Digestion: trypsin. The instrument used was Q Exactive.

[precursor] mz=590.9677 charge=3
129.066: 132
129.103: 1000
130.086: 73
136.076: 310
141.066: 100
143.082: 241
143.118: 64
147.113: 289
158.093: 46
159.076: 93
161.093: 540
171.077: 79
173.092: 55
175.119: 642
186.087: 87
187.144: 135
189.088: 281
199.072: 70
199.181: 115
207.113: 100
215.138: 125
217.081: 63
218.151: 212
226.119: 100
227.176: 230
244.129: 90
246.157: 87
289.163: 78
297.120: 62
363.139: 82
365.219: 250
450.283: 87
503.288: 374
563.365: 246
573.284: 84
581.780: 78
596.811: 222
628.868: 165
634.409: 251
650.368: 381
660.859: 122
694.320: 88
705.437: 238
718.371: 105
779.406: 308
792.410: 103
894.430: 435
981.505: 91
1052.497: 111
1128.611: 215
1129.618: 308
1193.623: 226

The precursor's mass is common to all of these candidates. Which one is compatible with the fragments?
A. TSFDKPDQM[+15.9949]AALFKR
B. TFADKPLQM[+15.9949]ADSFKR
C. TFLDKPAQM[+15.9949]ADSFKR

A, that is, TSFDKPDQM[+15.9949]AALFKR.

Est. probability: 99%
Interpreted peaks: 158.093 y1-NH3, 161.093 a2, 171.077 b2-H2O, 175.119 y1, 189.088 b2, 450.283 y3, 563.365 y4, 596.811 y10²⁺, 634.409 y5, 660.859 y11²⁺, 705.437 y6, 718.371 y12²⁺, 1128.611 y10-CH4SO